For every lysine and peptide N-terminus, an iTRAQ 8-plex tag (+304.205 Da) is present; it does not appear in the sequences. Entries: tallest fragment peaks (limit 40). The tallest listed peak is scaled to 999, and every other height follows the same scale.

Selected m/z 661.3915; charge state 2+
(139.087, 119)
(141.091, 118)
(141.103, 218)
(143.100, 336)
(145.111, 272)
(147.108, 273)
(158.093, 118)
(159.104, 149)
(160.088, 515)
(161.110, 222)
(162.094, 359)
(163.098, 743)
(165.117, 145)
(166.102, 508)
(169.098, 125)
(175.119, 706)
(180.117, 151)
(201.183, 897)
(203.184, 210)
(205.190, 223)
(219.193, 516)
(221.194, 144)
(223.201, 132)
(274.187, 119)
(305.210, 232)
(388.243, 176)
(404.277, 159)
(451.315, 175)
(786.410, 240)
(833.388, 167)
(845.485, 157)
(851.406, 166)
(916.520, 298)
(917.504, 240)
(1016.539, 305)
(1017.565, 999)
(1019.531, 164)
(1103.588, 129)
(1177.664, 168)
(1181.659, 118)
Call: TATQQVLTR
How sure: 0.90
Theoretical neutral mass: 1320.7668 Da | Bonds covered: 3 of 8
Marked peaks: {"175.12": "y1", "845.49": "y7", "916.52": "y8", "158.09": "y1-NH3", "305.21": "tag ion"}

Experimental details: Sample species: Acanthochromis polyacanthus. The sample: material: whole brain; time: juvenile, 5 weeks old; extract: protein, tryptic peptides, SCX fractionated; mixed channels: control and elevated CO2 (short-term, long-term, inter-generational) for sensitive and tolerant parental phenotypes. Protease: trypsin. The mass spectrometer used for acquisition was Q Exactive HF.